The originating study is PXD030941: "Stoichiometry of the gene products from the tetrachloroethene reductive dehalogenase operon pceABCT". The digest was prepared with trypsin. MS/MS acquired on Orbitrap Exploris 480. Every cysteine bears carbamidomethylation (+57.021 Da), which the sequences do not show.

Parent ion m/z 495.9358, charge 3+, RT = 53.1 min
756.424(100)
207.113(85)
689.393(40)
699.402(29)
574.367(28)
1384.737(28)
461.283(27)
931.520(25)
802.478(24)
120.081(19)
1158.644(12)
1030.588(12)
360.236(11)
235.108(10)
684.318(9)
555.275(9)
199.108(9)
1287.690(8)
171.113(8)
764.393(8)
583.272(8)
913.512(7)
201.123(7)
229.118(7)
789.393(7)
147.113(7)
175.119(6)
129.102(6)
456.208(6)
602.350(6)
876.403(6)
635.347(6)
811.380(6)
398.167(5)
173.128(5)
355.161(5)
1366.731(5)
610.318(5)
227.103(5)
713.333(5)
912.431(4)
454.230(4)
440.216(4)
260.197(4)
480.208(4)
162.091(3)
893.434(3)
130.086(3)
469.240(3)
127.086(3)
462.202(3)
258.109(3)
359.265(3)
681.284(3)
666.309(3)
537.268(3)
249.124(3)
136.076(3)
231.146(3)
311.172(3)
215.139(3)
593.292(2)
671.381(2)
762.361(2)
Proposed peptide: TPEGAVELDLTGKR, probability 99%
PTMs: none; Molecular formula: C63H108N18O23; Share of listed intensity explained: 48%; Backbone bonds with an ion: 11 of 13; Neutral mass: 1484.786 Da; Order not shown by the fragments: G4-A5, G12-K13
Annotated peaks: y1+ at 175.119, y3+ at 360.236, y4+ at 461.283, y4++ at 231.146, y5+ at 574.367, y6+ at 689.393, y7+ at 802.478, y8+ at 931.520, y9+ at 1030.588, y11+ at 1158.644, y12+ at 1287.690, y13+ at 1384.737, b2+ at 199.108, b5+ at 456.208, b6+ at 555.275, b7+ at 684.318, b9+ at 912.431, y6-H2O+ at 671.381, y8-H2O+ at 913.512, y12-H2O++ at 635.347, y13-H2O+ at 1366.731, b6-H2O+ at 537.268, b7-H2O+ at 666.309, a2+ at 171.113, VE-CO internal at 201.123, LT internal at 215.139, PE internal at 227.103, VE internal at 229.118, EGA internal at 258.109, PEGA internal at 355.161, PEGAV internal at 454.230, PEGAVE internal at 583.272
Further peaks fit a co-eluting peptide: SFGPNEVLK, charge 2, m/z 495.77; its peaks: y1+ at 147.113, b2+ at 235.108, y2+ at 260.197, y3+ at 359.265, y5+ at 602.350, y6+ at 699.402, y7+ at 756.424